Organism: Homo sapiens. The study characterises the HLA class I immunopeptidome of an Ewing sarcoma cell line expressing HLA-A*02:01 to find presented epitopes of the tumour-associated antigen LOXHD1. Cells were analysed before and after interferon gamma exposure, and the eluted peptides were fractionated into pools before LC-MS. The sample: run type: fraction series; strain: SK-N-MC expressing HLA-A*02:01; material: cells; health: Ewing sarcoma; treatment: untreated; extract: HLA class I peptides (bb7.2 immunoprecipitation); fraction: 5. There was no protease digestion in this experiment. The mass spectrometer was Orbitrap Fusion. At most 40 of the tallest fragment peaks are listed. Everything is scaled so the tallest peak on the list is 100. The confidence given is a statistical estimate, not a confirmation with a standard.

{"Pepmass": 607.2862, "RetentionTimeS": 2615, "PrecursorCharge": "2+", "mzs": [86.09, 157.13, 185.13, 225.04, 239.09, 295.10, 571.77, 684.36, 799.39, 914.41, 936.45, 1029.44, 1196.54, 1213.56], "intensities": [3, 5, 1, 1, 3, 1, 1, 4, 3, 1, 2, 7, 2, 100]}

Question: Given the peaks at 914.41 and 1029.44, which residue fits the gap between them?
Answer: The match is aspartate (D): gap 115.03, residue mass 115.03.

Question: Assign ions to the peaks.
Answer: 684.36 -> y5, 914.41 -> y7, 1029.44 -> y8, 571.77 -> y9 2+, 185.13 -> b2, 799.39 -> b7, 936.45 -> b8, 157.13 -> a2, 1213.56 -> parent, 86.09 -> imm L/I

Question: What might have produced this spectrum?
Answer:
- ALDDDIRHQM - secure

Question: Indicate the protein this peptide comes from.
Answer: LIX1-like protein (LIX1L, Q8IVB5), residues 267 to 276.

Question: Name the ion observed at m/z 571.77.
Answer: m/z 571.77 represents y9 2+, namely the last 9 residues (LDDDIRHQM), charge 2+.

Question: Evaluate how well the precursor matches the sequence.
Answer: A theoretical m/z of 607.2851 puts the error at +1.8 ppm.